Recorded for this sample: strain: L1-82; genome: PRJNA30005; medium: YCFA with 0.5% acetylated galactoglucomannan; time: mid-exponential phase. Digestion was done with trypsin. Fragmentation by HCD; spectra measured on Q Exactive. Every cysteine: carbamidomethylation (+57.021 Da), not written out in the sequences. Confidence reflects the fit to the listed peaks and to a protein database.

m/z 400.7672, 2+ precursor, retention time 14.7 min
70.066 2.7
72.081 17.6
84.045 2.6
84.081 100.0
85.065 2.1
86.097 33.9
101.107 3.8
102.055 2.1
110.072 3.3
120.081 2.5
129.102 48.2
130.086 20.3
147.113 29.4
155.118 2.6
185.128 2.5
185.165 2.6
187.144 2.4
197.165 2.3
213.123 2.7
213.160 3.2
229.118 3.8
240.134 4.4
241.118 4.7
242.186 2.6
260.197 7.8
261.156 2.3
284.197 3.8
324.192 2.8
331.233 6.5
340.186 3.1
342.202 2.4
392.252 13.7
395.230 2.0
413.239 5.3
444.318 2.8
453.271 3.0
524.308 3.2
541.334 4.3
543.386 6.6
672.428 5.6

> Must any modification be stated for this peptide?
No, nothing to report.

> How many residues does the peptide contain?
Peptide length = 7 residues.

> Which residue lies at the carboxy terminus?
K (lysine).

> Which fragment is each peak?
y(1) +K 147.113; y(2) +L 260.197; y(3) +A 331.233; y(4) +I 444.318; y(5) +V 543.386; y(6) +E 672.428; b(5) 541.334; y(1)-18 129.102; y(1)-17 130.086; y(2)-18 242.186; b(2)-18 240.134; b(2)-17 241.118; b(3)-17 340.186; b(4)-17 453.271; b(5)-17 524.308; a(1) 101.107; parent-17^2+ 392.252; internal-IA 185.128; internal-VI-28 185.165; internal-VI 213.160; internal-EV 229.118; internal-VIA 284.197; internal-EVI-18 324.192; internal-EVI 342.202; internal-EVIA 413.239; immonium V 72.081; immonium E-18 84.045; immonium K-17 84.081; immonium L/I 86.097; immonium E 102.055

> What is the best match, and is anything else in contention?
KEVIALK - confident

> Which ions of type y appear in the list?
y1, y2, y3, y4, y5 and y6.